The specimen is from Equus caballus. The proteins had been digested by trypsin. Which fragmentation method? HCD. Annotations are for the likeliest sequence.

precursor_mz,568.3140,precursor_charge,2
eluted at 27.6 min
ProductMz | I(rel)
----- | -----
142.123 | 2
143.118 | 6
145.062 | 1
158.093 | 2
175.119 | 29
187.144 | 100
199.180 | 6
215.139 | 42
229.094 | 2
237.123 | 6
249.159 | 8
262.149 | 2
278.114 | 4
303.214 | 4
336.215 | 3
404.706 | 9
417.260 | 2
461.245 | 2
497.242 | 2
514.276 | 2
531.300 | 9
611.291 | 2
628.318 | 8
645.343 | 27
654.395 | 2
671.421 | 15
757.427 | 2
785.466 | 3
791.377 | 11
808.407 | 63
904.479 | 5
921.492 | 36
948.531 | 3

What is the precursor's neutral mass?
Using (m/z − 1.00728) × 2, the mass is 1134.613 Da.

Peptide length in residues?
Residue count: 9.

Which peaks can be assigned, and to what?
175.119 = y1, 303.214 = y2, 417.260 = y3, 531.300 = y4, 645.343 = y5, 808.407 = y6, 404.706 = y6++, 921.492 = y7, 461.245 = y7++, 215.139 = b2, 158.093 = y1-NH3, 514.276 = y4-NH3, 628.318 = y5-NH3, 791.377 = y6-NH3, 187.144 = a2, 229.094 = internal NN, 278.114 = internal YN

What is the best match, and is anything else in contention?
1. TLIYNNNKR [confident]

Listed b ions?
b2.

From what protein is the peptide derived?
Immmunoglobulin lambda light chain variable region (IGL, A0A0A1E9B4), residues 64 to 72.

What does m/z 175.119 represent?
The peak at m/z 175.119 belongs to y1, i.e. the last residue (R), charge 1+.